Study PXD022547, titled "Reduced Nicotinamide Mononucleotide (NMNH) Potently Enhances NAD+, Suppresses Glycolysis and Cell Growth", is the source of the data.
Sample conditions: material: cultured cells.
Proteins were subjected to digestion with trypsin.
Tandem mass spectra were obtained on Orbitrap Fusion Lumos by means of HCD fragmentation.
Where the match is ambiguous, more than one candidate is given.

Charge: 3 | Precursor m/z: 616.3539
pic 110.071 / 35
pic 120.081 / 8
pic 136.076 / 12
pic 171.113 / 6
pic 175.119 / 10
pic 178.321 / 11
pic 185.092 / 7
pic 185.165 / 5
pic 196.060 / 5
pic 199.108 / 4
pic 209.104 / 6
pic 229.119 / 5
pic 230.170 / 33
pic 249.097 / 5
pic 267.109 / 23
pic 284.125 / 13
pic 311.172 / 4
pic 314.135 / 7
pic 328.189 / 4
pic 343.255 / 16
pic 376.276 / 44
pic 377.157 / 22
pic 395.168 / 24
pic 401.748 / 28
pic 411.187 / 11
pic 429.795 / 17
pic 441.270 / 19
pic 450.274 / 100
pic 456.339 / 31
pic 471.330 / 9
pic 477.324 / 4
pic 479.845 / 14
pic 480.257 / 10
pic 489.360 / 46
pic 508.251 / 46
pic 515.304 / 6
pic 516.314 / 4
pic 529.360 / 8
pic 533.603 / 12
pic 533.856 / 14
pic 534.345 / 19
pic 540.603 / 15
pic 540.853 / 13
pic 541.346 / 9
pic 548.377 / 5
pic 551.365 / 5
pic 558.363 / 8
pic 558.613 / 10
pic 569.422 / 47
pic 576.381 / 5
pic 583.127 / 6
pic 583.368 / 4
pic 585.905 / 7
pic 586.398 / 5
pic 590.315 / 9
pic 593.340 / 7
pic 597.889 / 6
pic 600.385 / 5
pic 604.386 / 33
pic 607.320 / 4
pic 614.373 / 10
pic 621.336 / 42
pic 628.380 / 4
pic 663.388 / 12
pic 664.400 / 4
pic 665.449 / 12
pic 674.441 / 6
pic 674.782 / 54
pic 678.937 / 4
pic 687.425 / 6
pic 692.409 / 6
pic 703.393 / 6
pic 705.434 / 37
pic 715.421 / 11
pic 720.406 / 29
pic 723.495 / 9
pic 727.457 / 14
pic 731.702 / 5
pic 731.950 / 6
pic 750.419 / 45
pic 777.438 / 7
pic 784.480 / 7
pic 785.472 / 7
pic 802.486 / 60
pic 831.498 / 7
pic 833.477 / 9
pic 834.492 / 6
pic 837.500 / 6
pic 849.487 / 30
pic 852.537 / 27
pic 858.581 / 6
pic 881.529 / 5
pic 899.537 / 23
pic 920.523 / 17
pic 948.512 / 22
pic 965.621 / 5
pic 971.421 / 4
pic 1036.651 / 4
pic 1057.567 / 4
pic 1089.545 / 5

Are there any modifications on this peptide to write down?
Yes: a TMT 6/10/11-plex tag on K14.

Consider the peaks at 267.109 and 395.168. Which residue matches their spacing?
Gap of 128.059 observed, consistent with residue mass 128.059 for glutamine (Q).

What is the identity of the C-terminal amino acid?
Residue: lysine (K).

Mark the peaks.
mz,ion
376.276,y1 +K(tmt)
489.360,y2 +L
604.386,y3 +D
705.434,y4 +T
802.486,y5 +P
401.748,y5^2+
899.537,y6 +P
450.274,y6^2+
267.109,b2 +HE
395.168,b3 +Q
508.251,b4 +I
621.336,b5 +L
311.172,b5^2+
720.406,b6 +V
948.512,b8 +LD
687.425,y4-18
784.480,y5-18
881.529,y6-18
441.270,y6-18^2+
249.097,b2-18
377.157,b3-18
480.257,a4
593.340,a5
692.409,a6
920.523,a8
171.113,int PT-28
199.108,int PT
229.119,int LD
314.135,int PTD
328.189,int VLD
411.187,int DPPT
110.071,imm H
230.170,intact tag

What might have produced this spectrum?
HEQILVLDPPTDLK(tmt)
How sure: 0.99
Other contenders: n/a

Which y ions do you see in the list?
y1, y2, y3, y4, y5 and y6.